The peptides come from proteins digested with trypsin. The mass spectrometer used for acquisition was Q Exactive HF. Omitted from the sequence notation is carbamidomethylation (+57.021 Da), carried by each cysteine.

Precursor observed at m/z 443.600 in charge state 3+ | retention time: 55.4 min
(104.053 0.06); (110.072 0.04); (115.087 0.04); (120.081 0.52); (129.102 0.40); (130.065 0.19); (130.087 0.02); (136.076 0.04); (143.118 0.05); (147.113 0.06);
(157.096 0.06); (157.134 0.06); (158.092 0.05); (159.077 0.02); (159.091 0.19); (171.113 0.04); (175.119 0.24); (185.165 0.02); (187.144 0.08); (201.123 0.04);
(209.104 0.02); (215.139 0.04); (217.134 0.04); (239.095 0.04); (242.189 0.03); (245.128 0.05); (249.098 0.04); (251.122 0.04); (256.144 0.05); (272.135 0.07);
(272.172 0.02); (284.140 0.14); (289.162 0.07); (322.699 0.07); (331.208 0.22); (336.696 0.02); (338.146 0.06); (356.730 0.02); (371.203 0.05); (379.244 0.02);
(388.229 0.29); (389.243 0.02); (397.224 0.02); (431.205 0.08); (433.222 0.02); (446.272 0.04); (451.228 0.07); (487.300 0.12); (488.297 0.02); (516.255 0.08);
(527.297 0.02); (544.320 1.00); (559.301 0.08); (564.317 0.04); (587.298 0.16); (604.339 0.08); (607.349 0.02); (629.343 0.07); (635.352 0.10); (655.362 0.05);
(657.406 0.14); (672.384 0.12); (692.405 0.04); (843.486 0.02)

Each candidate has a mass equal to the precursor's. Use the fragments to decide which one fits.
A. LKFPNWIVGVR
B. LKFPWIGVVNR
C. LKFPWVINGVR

B - LKFPWIGVVNR. Matched b and y ions stand at 4 for A, 10 for B and 7 for C.

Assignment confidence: 99%
Peak annotations:
120.081 → imm(F)
129.102 → internal GV-CO
143.118 → internal IG-CO
157.096 → internal GV
158.092 → y1-NH3
159.091 → imm(W)
171.113 → internal IG
175.119 → y1
217.134 → internal FP-CO
242.189 → b2
245.128 → internal FP
256.144 → internal PW-CO
272.135 → y2-NH3
284.140 → internal PW
289.162 → y2
336.696 → b5++
371.203 → y3-NH3
388.229 → y3
397.224 → internal PWI
431.205 → internal FPW
487.300 → y4
527.297 → y5-NH3
544.320 → y5
559.301 → internal KFPW
655.362 → b5-NH3
657.406 → y6
672.384 → b5
843.486 → y7